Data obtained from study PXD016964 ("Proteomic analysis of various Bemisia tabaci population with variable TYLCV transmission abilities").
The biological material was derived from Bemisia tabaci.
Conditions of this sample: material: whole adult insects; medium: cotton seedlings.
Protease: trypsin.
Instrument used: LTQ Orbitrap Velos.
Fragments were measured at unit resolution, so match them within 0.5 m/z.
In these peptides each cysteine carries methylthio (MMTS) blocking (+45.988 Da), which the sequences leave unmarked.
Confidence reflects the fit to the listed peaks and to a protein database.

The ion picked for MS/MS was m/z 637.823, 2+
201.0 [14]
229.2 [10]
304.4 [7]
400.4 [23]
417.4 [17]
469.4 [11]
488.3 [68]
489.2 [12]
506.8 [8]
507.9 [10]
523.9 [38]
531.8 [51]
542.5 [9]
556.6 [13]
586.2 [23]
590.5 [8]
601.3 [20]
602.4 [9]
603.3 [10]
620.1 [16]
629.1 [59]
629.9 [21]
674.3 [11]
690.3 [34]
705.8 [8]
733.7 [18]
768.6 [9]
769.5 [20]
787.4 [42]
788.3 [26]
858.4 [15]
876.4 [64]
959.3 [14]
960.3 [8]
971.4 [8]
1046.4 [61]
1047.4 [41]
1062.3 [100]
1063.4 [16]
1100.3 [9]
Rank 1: DISGDWLALER - 0.99
Mods: none; Chemical formula: C56H87N15O19; Calculated monoisotopic mass: 1273.6303 Da; Share of listed intensity explained: 48%; Cleavages seen: 5 of 10; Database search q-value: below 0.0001; Precursor neutral mass: 1273.631 Da
Ions assigned:
m/z 304.4: y2
m/z 417.4: y3
m/z 601.3: y5
m/z 959.3: y8
m/z 1046.4: y9
m/z 523.9: y9²⁺
m/z 229.2: b2
m/z 674.3: b6
m/z 858.4: b8
m/z 971.4: b9
m/z 201.0: a2
m/z 488.3: y4 or b5
m/z 769.5: y6-H2O or b7-H2O
m/z 787.4: y6 or b7
m/z 629.1: precursor-H2O²⁺
m/z 602.4: y5 iso1
m/z 960.3: y8 iso1
m/z 1047.4: y9 iso1